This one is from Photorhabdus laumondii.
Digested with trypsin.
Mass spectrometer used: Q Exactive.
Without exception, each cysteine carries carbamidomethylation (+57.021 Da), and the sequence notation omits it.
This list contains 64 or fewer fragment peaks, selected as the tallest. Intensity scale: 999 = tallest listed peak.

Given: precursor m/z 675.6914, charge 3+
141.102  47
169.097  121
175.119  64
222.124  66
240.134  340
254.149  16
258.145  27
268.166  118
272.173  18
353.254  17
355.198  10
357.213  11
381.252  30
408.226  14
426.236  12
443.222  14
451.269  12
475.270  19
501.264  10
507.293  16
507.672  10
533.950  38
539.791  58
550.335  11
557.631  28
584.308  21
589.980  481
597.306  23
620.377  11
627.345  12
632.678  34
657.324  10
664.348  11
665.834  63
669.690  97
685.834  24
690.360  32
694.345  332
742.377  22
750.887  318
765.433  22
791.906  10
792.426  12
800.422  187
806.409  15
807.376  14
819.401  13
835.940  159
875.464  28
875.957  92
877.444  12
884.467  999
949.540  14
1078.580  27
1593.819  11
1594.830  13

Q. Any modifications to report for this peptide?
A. No, none.

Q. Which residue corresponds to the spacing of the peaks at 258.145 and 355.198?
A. Gap of 97.053 observed, consistent with residue mass 97.053 for proline (P).

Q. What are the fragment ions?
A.
169.097,b3-H2O++
175.119,y1+
240.134,b2-H2O+
254.149,b5-H2O++
258.145,b2+
268.166,internal PAV
355.198,b3+
381.252,internal PAVL
408.226,b4-H2O+
426.236,b4+
475.270,y8++
507.293,b5-H2O+
539.791,y9++
557.631,y15+++
589.980,y16+++
597.306,y10++
620.377,b6-H2O+
632.678,y17+++
657.324,y11-NH3++
665.834,y11++
669.690,parent-H2O+++
685.834,y12-NH3++
694.345,y12++
742.377,y13-NH3++
750.887,y13++
791.906,y14-NH3++
800.422,y14++
835.940,y15++
875.464,y16-H2O++
875.957,y16-NH3++
884.467,y16++
949.540,y8+
1078.580,y9+

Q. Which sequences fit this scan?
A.
  EKPAVLGHDEAAYAKNRR (99%)